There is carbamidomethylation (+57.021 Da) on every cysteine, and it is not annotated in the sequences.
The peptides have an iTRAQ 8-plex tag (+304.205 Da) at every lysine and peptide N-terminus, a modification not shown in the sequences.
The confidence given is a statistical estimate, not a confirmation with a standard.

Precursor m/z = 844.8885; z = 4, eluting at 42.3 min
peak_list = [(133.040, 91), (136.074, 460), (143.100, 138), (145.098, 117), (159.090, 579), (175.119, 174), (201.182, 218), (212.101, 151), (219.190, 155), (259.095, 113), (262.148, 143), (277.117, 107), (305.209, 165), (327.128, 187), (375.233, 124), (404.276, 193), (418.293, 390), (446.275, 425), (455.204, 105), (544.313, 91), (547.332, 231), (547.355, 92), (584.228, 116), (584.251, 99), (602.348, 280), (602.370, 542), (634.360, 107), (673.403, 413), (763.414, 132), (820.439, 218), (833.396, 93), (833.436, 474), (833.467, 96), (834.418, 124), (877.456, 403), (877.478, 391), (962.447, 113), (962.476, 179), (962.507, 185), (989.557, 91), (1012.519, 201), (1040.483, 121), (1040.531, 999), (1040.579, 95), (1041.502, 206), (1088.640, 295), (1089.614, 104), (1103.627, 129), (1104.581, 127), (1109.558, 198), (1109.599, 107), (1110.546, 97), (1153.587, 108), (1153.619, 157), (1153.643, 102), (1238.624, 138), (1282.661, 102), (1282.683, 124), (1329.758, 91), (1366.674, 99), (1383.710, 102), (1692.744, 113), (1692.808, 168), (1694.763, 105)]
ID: IESEGGYIETWN(deam)PNNQEFECAGVALSR as its M+1 isotope
Assignment confidence: 0.30
Lower-ranked matches: IESEGGYIETWN(deam)PNN(deam)QEFECAGVALSR, probability 0.15; IESEGGYIETWNPNNQ(deam)EFECAGVALSR as its M+1 isotope, probability 0.10; IESEGGYIETWN(deam)PN(deam)NQEFECAGVALSR, probability 0.10
Measured neutral mass: 3375.525 Da (M+1 peak)
Annotated peaks (first sequence): 1040.531 = b7+, 159.090 = imm W, 602.370 = y6+, 833.436 = y8+, 136.074 = imm Y, 446.275 = y4+, 673.403 = y7+, 877.456 = b6+, 418.293 = b1+, 547.332 = b2+, 820.439 = b5+, 1109.558 = y10+, 962.476 = y9+, 175.119 = y1+, 1153.619 = b8+, 262.148 = y2+, 763.414 = b4+, 375.233 = y3+, 634.360 = b3+, 1282.661 = b9+, 1383.710 = b10+

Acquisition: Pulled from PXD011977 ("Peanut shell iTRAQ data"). The sample was sourced from Arachis hypogaea. Sample conditions: run type: fraction series; material: shell; extract: high-pH reversed-phase peptide fraction; itraq channels: mixed treatment conditions. Digestion: trypsin. Spectra were acquired on TripleTOF 5600.